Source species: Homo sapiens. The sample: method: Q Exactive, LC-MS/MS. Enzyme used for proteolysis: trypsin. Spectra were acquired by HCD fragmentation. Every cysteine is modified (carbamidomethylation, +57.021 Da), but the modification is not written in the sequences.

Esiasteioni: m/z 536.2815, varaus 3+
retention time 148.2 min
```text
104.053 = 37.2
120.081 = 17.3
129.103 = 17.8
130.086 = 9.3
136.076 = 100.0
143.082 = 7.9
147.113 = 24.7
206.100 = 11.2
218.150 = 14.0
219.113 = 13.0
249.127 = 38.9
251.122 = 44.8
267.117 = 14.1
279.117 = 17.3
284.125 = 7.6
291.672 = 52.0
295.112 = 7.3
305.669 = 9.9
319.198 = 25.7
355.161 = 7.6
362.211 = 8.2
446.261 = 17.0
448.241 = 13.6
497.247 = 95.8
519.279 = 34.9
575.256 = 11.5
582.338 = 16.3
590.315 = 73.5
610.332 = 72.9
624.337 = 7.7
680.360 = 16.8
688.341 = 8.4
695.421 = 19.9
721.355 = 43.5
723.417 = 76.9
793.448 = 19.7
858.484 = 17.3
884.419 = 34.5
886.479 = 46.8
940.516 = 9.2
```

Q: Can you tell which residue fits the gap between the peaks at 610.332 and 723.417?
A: The gap is 113.085, which matches leucine or isoleucine (L/I), residue mass 113.084.

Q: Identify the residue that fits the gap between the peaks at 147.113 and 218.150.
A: gap=71.037; residue=alanine (A); residue mass=71.037

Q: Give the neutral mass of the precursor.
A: Computed: 1605.823 Da. Method: (m/z − 1.00728) × 3.

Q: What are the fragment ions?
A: 147.113 [y1 +K]; 218.150 [y2 +A]; 319.198 [y3 +T]; 448.241 [y4 +E]; 519.279 [y5 +A]; 590.315 [y6 +A]; 721.355 [y7 +M]; 884.419 [y8 +Y]; 497.247 [b4]; 249.127 [b4(2+)]; 610.332 [b5 +I]; 305.669 [b5(2+)]; 723.417 [b6 +L]; 362.211 [b6(2+)]; 886.479 [b7 +Y]; 129.103 [y1-18]; 130.086 [y1-17]; 582.338 [a5]; 695.421 [a6]; 858.484 [a7]; 143.082 [int AA]; 267.117 [int YM-28]; 295.112 [int YM]; 104.053 [imm. M]; 136.076 [imm. Y]

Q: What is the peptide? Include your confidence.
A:
1. [Gln->pyro-Glu]-QTQRILYMAAETAK (0.99)

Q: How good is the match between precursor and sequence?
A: The computed m/z is 536.2801; the error is therefore +2.6 ppm.

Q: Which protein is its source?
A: Glycine N-acyltransferase (GLYAT, Q6IB77), residues 128 to 141.

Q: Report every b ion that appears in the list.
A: b4, b5, b6 and b7.